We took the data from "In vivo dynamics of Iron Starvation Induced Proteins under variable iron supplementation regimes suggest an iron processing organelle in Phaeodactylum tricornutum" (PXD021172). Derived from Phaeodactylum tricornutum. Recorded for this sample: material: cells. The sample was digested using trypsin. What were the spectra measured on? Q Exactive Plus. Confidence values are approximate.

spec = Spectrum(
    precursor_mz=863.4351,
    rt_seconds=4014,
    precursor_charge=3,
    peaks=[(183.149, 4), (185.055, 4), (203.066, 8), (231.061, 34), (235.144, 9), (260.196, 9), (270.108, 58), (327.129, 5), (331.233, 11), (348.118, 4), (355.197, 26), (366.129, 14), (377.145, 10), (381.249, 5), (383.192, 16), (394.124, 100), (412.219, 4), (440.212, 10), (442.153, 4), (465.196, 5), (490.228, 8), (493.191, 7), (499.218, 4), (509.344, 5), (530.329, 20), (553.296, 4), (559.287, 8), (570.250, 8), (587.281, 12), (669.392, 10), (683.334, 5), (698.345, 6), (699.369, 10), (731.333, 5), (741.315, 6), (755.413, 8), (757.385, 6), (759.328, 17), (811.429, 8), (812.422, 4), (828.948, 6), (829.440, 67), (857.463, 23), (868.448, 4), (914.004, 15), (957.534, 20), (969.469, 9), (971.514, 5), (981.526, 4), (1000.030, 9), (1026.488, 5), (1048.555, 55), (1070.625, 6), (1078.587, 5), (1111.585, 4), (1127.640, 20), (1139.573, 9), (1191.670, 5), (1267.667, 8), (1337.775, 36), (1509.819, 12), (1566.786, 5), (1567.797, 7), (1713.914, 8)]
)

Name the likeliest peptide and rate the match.
DDYVPGDIGFD[+57.0215]PLGLKPSDAQALK [fairly high, 90%]

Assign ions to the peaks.
- y2, 260.196
- y3, 331.233
- y5, 530.329
- y8, 829.440
- y9, 957.534
- y10, 1070.625
- y11, 1127.640
- y13, 1337.775
- y13 2+, 669.392
- y14, 1509.819
- y14 2+, 755.413
- y15 2+, 828.948
- y16, 1713.914
- y16 2+, 857.463
- y17 2+, 914.004
- y18 2+, 971.514
- y19 2+, 1000.030
- y20 2+, 1048.555
- b2, 231.061
- b3, 394.124
- b4, 493.191
- y8-H2O, 811.429
- a2, 203.066
- a3, 366.129
- a4, 465.196
- internal-D[+57.0215]P, 270.108
- internal-GFD[+57.0215], 377.145
- internal-PLGL, 381.249
- internal-D[+57.0215]PL, 383.192
- internal-D[+57.0215]PLG, 440.212
- internal-IGFD[+57.0215], 490.228
- internal-PLGLK, 509.344
- internal-PSDAQA, 570.250
- internal-PGDIGF, 587.281

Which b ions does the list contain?
b2, b3 and b4.